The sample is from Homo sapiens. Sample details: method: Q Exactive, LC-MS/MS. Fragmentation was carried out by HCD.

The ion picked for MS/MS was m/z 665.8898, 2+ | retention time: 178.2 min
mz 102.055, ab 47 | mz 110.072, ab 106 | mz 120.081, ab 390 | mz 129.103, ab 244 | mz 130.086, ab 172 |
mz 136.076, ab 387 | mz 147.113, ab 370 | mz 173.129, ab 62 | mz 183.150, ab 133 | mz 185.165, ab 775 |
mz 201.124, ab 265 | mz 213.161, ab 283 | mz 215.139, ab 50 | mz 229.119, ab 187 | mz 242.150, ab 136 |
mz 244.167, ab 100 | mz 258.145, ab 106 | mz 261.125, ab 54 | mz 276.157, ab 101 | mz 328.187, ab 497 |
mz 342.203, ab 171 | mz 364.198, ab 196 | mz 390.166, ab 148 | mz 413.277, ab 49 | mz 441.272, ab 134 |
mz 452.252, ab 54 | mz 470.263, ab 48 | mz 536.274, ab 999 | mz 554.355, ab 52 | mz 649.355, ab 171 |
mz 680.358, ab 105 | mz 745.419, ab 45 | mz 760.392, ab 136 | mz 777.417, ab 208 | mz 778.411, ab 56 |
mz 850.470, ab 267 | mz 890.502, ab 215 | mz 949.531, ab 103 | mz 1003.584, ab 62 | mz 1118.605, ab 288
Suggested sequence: VLDLLQIPYEK
Estimated confidence: 99%
Competing matches: -
Elemental formula: C63H103N13O18 | Calculated mass: 1329.7544 Da | From protein: Inositol 1,4,5-trisphosphate-gated calcium channel ITPR2 (ITPR2, Q14571) | Species: Homo sapiens | Measured neutral mass: 1329.765 Da
Annotation:
mz,ion
102.055,immonium E
129.103,y1-H2O
130.086,y1-NH3
136.076,immonium Y
147.113,y1
185.165,a2
201.124,int. LD-CO
213.161,b2
229.119,int. LD
242.150,int. LQ
258.145,y2-H2O
261.125,int. PY
276.157,y2
328.187,b3
342.203,int. LDL
390.166,int. PYE
413.277,a4
441.272,b4
470.263,int. DLLQ
536.274,y4
554.355,b5
649.355,y5
760.392,y6-NH3
777.417,y6
890.502,y7
1003.584,y8
1118.605,y9